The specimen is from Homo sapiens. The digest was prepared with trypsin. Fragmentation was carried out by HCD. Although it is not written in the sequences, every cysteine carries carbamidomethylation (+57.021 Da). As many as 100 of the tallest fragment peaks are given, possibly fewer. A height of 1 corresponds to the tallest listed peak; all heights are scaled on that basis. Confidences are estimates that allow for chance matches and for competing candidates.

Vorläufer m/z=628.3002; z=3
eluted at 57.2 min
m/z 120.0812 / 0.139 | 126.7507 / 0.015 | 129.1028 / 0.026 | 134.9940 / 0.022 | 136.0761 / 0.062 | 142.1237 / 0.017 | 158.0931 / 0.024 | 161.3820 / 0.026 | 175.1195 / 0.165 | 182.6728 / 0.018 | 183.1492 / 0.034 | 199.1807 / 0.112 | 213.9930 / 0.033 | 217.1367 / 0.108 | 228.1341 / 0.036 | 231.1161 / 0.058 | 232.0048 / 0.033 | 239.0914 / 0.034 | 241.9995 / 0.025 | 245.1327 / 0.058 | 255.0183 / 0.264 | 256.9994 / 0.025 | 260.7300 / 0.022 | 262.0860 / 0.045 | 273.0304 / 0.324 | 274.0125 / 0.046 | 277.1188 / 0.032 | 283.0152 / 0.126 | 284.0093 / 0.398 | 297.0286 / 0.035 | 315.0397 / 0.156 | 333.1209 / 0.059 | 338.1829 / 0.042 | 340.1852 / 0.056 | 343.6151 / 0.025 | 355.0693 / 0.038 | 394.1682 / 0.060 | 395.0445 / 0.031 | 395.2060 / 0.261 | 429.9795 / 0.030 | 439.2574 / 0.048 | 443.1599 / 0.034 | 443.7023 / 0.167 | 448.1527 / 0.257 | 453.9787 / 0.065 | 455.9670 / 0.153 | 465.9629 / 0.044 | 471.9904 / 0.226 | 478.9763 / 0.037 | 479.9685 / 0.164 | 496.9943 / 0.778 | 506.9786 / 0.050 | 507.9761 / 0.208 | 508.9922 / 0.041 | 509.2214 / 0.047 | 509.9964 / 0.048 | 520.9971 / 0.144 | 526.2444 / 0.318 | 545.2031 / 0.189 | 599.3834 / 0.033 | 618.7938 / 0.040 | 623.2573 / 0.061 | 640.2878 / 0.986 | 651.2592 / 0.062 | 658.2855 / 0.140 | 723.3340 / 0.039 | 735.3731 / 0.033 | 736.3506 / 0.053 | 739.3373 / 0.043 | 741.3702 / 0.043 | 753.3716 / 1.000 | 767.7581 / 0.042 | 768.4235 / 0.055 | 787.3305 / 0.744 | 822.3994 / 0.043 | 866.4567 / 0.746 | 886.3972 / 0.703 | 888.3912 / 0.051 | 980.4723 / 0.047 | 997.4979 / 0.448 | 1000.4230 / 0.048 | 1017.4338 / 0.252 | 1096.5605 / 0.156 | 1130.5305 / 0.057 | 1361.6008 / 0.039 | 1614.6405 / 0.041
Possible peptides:
1. M(+15.99)NADPLEVMLLNMGYR, probability 99%
PTMs: oxidation on M1 | Calculated monoisotopic mass: 1881.8787 Da | Share of listed intensity explained: 60% | Bonds covered: 14 of 15 | Protein: WD and tetratricopeptide repeats protein 1 (WDTC1, Q8N5D0) | Residues: 635-650 | Neutral mass: 1881.879 Da | Stretches of unproven order: M1-N2
Fragment annotation:
136.08 → imm(Y)
158.09 → y1-NH3
175.12 → y1
217.14 → internal-ML-CO
228.13 → internal-LN
231.12 → internal-VM
245.13 → internal-ML
262.09 → b2
333.12 → b3
338.18 → y2
340.19 → internal-PLE
395.21 → y3
439.26 → internal-PLEV
448.15 → b4
509.22 → y4-NH3
526.24 → y4
545.20 → b5
623.26 → y5-NH3
640.29 → y5
658.29 → b6
723.33 → b7-CH4SO
736.35 → y6-NH3
753.37 → y6
787.33 → b7
822.40 → b8-CH4SO
866.46 → y7
886.40 → b8
980.47 → y8-NH3
997.50 → y8
1017.43 → b9
1096.56 → y9
1130.53 → b10